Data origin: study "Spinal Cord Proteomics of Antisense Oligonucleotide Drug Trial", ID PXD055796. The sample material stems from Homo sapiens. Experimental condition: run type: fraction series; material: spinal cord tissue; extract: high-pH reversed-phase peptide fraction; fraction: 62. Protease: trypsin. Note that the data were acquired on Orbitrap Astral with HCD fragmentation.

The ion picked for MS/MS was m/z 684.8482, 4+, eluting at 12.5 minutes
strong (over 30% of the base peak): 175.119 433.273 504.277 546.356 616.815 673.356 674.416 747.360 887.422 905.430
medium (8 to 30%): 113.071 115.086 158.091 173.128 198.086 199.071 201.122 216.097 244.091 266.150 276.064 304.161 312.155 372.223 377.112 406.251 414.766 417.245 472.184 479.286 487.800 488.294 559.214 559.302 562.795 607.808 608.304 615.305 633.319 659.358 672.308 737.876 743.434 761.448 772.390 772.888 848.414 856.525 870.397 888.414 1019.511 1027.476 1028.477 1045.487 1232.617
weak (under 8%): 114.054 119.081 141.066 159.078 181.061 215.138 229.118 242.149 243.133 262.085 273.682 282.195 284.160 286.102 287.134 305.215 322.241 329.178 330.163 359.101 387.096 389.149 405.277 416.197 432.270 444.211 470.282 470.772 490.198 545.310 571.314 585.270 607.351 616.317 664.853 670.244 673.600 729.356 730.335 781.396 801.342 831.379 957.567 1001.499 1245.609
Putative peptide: none found